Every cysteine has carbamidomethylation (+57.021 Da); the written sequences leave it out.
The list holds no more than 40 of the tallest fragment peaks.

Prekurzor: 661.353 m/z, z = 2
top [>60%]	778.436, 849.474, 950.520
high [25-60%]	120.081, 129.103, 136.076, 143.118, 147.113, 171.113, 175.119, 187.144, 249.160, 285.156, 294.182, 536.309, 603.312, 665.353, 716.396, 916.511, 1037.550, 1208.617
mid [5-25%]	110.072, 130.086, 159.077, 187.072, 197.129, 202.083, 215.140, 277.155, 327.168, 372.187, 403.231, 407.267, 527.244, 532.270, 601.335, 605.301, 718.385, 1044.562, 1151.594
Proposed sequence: IGNSTAIQ(+0.98)ELFK (almost certain, 99%)
Modified residues: deamidation on Q8 | Chemical formula: C59H96N14O20 | Calculated mass: 1320.6925 Da | Explained intensity: 62% | Precursor neutral mass: 1320.691 Da
What each peak is:
120.081 imm(F)
129.103 y_1-H2O
130.086 y_1-NH3
143.118 a_2
147.113 y_1
171.113 b_2
202.083 int(NS)
277.155 y_2-NH3
285.156 b_3
294.182 y_2
372.187 b_4
407.267 y_3
527.244 b_6-NH3
536.309 y_4
665.353 y_5
778.436 y_6
849.474 y_7
950.520 y_8
1037.550 y_9
1151.594 y_10
1208.617 y_11

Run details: Species: Homo sapiens. Fragmented by HCD.